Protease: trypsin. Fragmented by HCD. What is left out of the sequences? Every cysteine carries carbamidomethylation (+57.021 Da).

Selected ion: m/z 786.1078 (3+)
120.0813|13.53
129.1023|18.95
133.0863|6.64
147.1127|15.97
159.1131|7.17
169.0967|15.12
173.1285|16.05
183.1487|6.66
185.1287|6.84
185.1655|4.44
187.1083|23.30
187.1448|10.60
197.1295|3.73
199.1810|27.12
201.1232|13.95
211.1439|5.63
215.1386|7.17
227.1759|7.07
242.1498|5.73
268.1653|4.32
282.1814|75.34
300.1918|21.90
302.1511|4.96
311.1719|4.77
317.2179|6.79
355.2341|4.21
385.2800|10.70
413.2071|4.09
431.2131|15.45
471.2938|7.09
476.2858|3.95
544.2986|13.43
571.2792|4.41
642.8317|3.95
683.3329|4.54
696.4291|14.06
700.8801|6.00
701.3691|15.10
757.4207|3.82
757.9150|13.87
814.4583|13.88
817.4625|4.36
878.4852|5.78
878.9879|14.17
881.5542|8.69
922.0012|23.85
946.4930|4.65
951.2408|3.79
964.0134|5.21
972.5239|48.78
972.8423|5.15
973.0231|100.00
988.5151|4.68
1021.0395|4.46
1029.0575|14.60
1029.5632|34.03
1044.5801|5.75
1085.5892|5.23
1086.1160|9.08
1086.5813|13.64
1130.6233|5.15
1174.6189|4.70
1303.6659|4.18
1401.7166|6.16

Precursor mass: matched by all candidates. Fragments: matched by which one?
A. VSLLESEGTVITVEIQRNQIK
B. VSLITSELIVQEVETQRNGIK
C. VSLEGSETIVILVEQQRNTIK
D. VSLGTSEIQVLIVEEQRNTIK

Answer: B (VSLITSELIVQEVETQRNGIK).

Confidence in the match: 0.99
Interpreted peaks:
| m/z | ion |
|---|---|
| 147.1127 | y1 |
| 317.2179 | y3 |
| 159.1131 | y3^2 |
| 1044.5801 | y9 |
| 700.8801 | y12^2 |
| 757.4207 | y13^2 |
| 878.4852 | y15^2 |
| 922.0012 | y16^2 |
| 972.5239 | y17^2 |
| 1029.0575 | y18^2 |
| 187.1083 | b2 |
| 300.1918 | b3 |
| 129.1023 | y1-H2O |
| 642.8317 | y11-NH3^2 |
| 964.0134 | y17-NH3^2 |
| 169.0967 | b2-H2O |
| 282.1814 | b3-H2O |
| 431.2131 | int ITSE |
| 973.0231 | y17^2 iso1 |
| 1029.5632 | y18^2 iso1 |